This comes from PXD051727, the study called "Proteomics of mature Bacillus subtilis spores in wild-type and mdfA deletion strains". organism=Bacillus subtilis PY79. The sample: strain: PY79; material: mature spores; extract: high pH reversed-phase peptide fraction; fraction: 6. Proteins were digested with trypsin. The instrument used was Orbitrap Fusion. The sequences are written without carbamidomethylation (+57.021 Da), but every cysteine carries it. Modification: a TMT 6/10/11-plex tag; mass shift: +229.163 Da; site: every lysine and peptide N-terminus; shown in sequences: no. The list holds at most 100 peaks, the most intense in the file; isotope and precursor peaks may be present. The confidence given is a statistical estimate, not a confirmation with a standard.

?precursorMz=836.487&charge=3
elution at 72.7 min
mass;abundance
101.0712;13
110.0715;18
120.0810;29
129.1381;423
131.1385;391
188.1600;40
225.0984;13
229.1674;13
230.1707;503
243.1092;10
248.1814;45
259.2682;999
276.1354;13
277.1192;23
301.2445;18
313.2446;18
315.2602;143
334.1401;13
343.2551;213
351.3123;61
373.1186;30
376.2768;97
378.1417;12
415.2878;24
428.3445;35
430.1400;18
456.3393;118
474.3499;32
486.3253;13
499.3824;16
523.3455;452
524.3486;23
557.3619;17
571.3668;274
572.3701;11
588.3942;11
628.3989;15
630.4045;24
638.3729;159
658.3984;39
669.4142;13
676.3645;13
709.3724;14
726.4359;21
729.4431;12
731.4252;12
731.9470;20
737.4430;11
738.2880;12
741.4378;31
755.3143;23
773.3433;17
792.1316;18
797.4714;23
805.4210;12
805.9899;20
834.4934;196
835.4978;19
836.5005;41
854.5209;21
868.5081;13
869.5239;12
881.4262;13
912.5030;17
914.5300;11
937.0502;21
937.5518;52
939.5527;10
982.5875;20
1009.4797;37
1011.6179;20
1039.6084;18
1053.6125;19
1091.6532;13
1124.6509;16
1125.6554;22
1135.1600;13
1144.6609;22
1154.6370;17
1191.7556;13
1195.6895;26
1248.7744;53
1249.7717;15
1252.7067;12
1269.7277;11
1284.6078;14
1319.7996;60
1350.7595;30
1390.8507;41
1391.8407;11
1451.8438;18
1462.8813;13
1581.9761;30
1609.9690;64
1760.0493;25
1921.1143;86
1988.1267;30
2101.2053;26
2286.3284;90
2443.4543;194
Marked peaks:
- 376.2768: y1+
- 523.3455: y2+
- 638.3729: y3+
- 737.4430: y4+
- 834.4934: y5+
- 1191.7556: y6+
- 1248.7744: y7+
- 1390.8507: y9+
- 343.2551: b1+
- 456.3393: b2+
- 571.3668: b3+
- 658.3984: b4+
- 1988.1267: y15-CH4SO+
- 2101.2053: y16-CH4SO+
- 741.4378: b5-CH4SO+
- 854.5209: b6-CH4SO+
- 1053.6125: b8-CH4SO+
- 1124.6509: b9-CH4SO+
- 1195.6895: b10-CH4SO+
- 1252.7067: b11-CH4SO+
- 1609.9690: b12-CH4SO+
- 1921.1143: b15-CH4SO+
- 315.2602: a1+
- 428.3445: a2+
- 630.4045: a4+
- 486.3253: int AGK
- 557.3619: int AAGK
- 669.4142: int KPVN[Deamidated]
- 101.0712: imm Q
- 120.0810: imm F
- 230.1707: cleaved tag
- 129.1381: reporter ion
- 131.1385: reporter ion
- 524.3486: y2+ isotope
- 572.3701: b3+ isotope
- 835.4978: y5+ isotope
- 1249.7717: y7+ isotope
Best hit: IIN[Deamidated]SM[Oxidation]LQAAAGKPVN[Deamidated]FK
Estimated confidence: 99%
Elemental formula: C105[13C]12H194N23[15N]3O31S; Calculated monoisotopic mass: 2506.4438 Da; Bond coverage: 12 of 16; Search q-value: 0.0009; Protein match: Global transcriptional regulator CodY (codY, P39779); Residues: 9-25; Organism: Bacillus subtilis